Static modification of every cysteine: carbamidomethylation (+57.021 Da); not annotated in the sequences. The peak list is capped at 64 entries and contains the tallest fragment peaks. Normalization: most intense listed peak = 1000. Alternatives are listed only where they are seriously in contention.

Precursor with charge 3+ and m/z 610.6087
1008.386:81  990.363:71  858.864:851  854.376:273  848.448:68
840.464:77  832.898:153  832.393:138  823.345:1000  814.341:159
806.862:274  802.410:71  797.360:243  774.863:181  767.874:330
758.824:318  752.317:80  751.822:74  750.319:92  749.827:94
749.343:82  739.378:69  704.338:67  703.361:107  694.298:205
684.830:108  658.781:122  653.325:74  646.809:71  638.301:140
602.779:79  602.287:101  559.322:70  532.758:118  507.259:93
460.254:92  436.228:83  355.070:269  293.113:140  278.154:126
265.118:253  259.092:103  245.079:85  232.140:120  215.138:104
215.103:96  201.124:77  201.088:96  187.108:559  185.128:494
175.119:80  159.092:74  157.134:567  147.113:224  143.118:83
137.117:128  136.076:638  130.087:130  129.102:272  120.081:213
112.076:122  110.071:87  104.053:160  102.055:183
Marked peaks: 147.113 y1, 278.154 y2, 507.259 y5, 638.301 y6, 658.781 y11++, 694.298 y12++, 758.824 y13++, 823.345 y14++, 858.864 y15++, 185.128 b2, 129.102 y1-H2O, 130.087 y1-NH3, 814.341 y14-H2O++, 157.134 a2, 201.088 internal AE, 259.092 internal EQ[Deamidated], 102.055 immonium E, 104.053 immonium M, 136.076 immonium Y
Call: LAEQ[Deamidated]AERYDDMASAMK
ID confidence: 99%
Lower-ranked matches: none close
Calculated mass: 1828.7972 Da
Precursor mass error: +3.9 ppm
From protein: 14-3-3 protein eta (YWHAH, Q04917)
Taxon: Homo sapiens
Neutral mass: 1828.804 Da
Order not shown by the fragments: E6-D10, A12-A14

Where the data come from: organism=Homo sapiens. Experimental condition: material: FFPE prostate tissue; extract: whole cell protein extract; method: super-SILAC spike-in, SAX fractionation, Q Exactive. The digestion used trypsin. Fragmentation type: HCD.